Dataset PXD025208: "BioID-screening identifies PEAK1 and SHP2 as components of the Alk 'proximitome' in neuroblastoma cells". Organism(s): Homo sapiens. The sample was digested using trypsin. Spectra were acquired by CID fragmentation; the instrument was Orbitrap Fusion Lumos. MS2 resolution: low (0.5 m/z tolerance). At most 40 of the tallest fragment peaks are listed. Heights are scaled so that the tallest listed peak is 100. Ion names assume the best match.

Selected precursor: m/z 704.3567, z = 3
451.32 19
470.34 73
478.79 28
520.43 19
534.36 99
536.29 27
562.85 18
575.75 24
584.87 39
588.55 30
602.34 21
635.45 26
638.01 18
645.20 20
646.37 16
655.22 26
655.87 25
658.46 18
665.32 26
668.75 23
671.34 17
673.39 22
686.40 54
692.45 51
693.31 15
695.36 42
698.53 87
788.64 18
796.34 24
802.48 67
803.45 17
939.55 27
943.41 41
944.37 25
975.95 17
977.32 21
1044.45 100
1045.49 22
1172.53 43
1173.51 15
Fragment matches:
1044.45  y8+
534.36  b7++
698.53  precursor-H2O+++
470.34  b6++
802.48  b5+
1172.53  y9+
943.41  y7+
584.87  b8++
536.29  y4+
939.55  b6+
655.22  y10++
665.32  y5+
944.37  y7+ isotope
796.34  y6+
1045.49  y8+ isotope
673.39  b4+
602.34  b3+
788.64  b11++
658.46  b9++
803.45  b5+ isotope
1173.51  y9+ isotope
Peptide call: (+304.21)-ALIAEHQTFMEEMTR 99%
PTMs: a TMTpro tag on the N-terminus; Monoisotopic mass: 2110.0512 Da; Explained intensity: 64%; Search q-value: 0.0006; Neutral mass: 2110.048 Da; Order not fixed by the main ion series: A1-I3, E12-R15